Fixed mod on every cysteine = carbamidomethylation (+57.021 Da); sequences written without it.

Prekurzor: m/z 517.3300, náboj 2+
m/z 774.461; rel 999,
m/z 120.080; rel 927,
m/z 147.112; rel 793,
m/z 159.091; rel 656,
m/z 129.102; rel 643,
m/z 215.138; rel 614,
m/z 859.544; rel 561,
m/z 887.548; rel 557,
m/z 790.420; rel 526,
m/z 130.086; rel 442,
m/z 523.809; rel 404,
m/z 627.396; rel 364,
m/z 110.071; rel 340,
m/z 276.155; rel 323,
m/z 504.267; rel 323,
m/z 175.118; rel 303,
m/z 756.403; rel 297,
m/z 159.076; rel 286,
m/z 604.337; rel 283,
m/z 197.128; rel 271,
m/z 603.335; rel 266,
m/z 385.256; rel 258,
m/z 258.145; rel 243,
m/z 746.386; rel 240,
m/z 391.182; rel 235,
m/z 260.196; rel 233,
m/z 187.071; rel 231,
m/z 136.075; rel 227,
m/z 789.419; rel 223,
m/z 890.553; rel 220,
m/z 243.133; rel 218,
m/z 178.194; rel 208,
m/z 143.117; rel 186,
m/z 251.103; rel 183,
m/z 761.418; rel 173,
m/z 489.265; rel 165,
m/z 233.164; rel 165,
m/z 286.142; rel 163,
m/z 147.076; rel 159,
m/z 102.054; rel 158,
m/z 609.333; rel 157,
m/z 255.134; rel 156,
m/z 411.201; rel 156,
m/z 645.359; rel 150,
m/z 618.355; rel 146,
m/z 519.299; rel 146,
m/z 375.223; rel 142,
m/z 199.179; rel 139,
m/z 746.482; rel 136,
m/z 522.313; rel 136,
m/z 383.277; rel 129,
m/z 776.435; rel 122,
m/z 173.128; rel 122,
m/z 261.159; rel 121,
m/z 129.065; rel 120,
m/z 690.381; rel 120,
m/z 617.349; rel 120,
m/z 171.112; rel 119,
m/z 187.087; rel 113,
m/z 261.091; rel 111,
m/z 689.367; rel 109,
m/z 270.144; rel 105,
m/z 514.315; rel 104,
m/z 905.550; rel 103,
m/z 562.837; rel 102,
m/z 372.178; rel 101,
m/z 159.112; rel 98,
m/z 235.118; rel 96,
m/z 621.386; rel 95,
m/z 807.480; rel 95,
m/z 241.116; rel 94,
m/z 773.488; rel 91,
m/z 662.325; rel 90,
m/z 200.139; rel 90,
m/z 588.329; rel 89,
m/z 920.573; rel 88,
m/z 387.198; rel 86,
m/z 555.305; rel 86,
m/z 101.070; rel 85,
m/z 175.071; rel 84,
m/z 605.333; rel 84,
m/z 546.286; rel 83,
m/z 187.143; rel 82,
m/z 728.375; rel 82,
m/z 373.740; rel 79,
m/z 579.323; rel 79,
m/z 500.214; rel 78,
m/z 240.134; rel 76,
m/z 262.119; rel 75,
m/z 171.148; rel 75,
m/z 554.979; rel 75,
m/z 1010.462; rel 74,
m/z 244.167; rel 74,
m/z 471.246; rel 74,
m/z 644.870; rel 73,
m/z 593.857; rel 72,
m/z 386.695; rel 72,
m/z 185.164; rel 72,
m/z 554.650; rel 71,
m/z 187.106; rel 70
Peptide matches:
1) IIRPFFLK 0.99
Formula: C53H84N12O9
Matched intensity: 27%
Cleavages seen: 6 of 7
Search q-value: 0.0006
From protein: Receptor expression-enhancing protein 5 (REEP5, Q00765)
Taxon: Homo sapiens
Observed mass: 1032.645 Da
Residues whose order the peaks leave open: P4-F5
Explained peaks: 120.080 [Imm-F]; 129.102 [y1-H2O]; 130.086 [y1-NH3]; 147.112 [y1]; 199.179 [a2]; 260.196 [y2]; 383.277 [b3]; 514.315 [int IRPF]; 627.396 [b5]; 774.461 [b6]; 807.480 [y6]; 887.548 [b7]; 920.573 [y7]

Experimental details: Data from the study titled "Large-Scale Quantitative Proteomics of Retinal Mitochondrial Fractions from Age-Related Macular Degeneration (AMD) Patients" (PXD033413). The sample was prepared from Homo sapiens. Conditions of this sample: material: retinal pigment epithelium, organelle-enriched fraction; clinical group: early AMD (Minnesota Grading System stage 2). Digestion enzyme: trypsin. MS instrument: Orbitrap Fusion Lumos.